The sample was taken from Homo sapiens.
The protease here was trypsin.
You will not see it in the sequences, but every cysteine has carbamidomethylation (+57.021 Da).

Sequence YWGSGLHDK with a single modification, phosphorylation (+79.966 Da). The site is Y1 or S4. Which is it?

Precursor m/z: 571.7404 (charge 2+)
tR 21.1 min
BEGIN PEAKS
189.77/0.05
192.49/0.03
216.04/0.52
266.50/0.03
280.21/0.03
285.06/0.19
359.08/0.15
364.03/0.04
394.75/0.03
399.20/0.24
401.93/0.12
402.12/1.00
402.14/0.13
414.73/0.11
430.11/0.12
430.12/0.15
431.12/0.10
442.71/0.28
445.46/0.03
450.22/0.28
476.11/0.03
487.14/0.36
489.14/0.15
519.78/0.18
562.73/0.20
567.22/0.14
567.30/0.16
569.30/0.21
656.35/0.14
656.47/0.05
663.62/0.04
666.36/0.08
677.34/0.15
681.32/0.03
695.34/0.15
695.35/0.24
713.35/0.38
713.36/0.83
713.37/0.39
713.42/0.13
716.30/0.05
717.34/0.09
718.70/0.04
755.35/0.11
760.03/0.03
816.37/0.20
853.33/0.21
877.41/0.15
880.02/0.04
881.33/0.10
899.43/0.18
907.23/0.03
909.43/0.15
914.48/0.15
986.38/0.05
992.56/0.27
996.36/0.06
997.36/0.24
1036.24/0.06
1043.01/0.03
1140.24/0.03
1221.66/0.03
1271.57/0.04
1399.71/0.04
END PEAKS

Y1 accounts for y8++ at 450.22, b3 at 487.14 and y7 at 713.36, which S4 cannot do. Modified at Y1: Y[Phospho]WGSGLHDK.

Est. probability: 99%
Ion assignments:
402.12: a2
713.36: y7
216.04: a1
487.14: b3
450.22: y8++
399.20: y3
569.30: y5
853.33: a7
562.73: precursor-H2O++
899.43: y8
430.12: b2
695.34: y7-H2O
881.33: b7
996.36: b8